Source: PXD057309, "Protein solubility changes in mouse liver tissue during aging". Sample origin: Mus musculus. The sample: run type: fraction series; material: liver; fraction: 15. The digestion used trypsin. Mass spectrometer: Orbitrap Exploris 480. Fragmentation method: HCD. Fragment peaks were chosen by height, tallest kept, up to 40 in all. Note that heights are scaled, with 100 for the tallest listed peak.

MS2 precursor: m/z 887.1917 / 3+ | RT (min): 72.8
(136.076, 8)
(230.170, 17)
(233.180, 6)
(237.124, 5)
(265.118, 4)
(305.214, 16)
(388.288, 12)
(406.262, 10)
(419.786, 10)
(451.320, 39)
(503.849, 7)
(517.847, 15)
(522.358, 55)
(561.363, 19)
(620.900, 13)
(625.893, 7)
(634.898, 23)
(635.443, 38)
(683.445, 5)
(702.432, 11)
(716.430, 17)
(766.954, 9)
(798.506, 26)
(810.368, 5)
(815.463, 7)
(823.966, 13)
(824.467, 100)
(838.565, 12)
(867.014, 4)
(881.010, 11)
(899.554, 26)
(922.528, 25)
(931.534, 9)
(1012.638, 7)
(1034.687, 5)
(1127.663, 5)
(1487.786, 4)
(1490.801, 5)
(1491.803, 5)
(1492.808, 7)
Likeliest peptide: [TMTpro]-TK[TMTpro]PVSFYTDITYLAK[TMTpro]
Certainty: 0.99
Precursor error: +2.9 ppm
Intensity explained: 82%
Bond coverage: 13 of 14
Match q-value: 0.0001
Measured neutral mass: 2658.553 Da
Residues whose order the peaks leave open: P3-V4
Fragment matches: y(1)+ at 451.32, y(2)+ at 522.36, y(3)+ at 635.44, y(4)+ at 798.51, y(5)+ at 899.55, y(6)+ at 1012.64, y(7)+ at 1127.66, b(1)+ at 406.26, b(2)+ at 838.57, b(2)++ at 419.79, b(4)+ at 1034.69, b(4)++ at 517.85, b(5)++ at 561.36, b(6)++ at 634.90, b(7)++ at 716.43, b(8)++ at 766.95, b(9)++ at 824.47, b(10)++ at 881.01, b(11)++ at 931.53, b(6)-H2O++ at 625.89, b(9)-H2O++ at 815.46, b(11)-H2O++ at 922.53, internal YT-CO at 237.12, internal YT at 265.12, immonium Y at 136.08, cleaved tag at 305.21